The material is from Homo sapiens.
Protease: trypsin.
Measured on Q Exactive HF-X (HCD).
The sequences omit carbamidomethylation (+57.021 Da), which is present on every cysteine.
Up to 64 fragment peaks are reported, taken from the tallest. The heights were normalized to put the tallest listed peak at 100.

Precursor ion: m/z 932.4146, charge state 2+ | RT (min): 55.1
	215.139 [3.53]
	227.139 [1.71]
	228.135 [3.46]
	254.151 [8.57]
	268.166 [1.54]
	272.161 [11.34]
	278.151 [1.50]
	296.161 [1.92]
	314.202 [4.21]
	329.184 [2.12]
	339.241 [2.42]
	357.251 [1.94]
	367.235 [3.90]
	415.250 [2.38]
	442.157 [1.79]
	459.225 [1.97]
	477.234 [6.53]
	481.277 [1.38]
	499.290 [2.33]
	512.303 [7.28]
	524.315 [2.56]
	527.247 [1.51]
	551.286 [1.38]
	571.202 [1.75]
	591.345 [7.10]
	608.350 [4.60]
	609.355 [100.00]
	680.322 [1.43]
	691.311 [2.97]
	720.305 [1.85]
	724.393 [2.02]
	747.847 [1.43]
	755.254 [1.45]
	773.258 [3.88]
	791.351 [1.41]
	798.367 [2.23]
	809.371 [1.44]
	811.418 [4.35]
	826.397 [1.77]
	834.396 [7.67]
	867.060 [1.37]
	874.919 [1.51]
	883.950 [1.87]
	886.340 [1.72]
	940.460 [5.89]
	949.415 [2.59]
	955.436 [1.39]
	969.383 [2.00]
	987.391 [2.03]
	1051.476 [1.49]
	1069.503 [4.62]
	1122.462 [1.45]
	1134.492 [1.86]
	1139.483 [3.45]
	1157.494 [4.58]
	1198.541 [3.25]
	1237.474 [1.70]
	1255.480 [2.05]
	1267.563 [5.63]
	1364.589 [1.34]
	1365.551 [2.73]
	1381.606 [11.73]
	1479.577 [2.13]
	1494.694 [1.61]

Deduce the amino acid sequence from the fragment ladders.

The precursor, m/z 932.4146 with charge state 2+, has neutral mass 1862.815 Da.

Stepping through the y ions from the C-terminus, beginning from water plus a proton (19.018):
y(n) 314.202: +295.184 = unidentified residues
y(n) 415.250: +101.048 = T
y(n) 512.303: +97.053 = P
y(n) 609.355: +97.052 = P
y(n) 724.393: +115.038 = D
y(n) 811.418: +87.025 = S
y(n) 940.460: +129.042 = E
y(n) 1069.503: +129.043 = E
y(n) 1198.541: +129.038 = E
y(n) 1365.551: +167.010 = S(+79.97)
y(n) 1479.577: +114.026 = N
From the final y ion to the whole peptide (MH+): 384.24 = unidentified residues

b series, reading in from the N-terminus, initial value a proton (1.007):
b(n) 272.161: +271.154 = unidentified residues
b(n) 499.290: +227.129 = perhaps A + R, or L/I + N, or Q + V (order unknown)
b(n) 1255.480: +756.190 = unidentified residues

Joining the ladders at b 272.161 and y 1479.577: 113.09 = L/I

Combined: [gap 271.154]LNS[+79.9663]EEESDPPT[gap 295.184]. These steps give only the mass of each gap. L = Leu or Ile.

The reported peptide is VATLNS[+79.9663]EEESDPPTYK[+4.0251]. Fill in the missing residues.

The gap of 271.154 is VAT, calculated 271.153.
The gap of 295.184 is YK[+4.0251], calculated 295.183.
The peptide's calculated mass is 1862.812 Da.

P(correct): 99%
Identified fragments: 609.355 [y5]; 1381.606 [y12-H3PO4]; 272.161 [b3]; 254.151 [b3-H2O]; 512.303 [y4]; 591.345 [y5-H2O]; 940.460 [y8]; 1267.563 [y11-H3PO4]; 1069.503 [y9]; 1157.494 [b11-H3PO4]; 811.418 [y7]; 314.202 [y2]; 367.235 [b4-H2O]; 215.139 [internal TL]; 228.135 [internal LN]; 1198.541 [y10]; 691.311 [y12-H3PO4²⁺]; 1365.551 [y11]; 415.250 [y3]; 499.290 [b5]; 798.367 [y14-H3PO4²⁺]; 1479.577 [y12]; 329.184 [internal TLN]; 1255.480 [b11]; 724.393 [y6]; 459.225 [internal PPTY]; 296.161 [internal PPT]; 826.397 [b8-H3PO4]; 1237.474 [b11-H2O]; 1494.694 [y13-H3PO4]; 278.151 [internal PPT-H2O]; 747.847 [y13-H3PO4²⁺]; 955.436 [b9-H3PO4]; 481.277 [b5-H2O]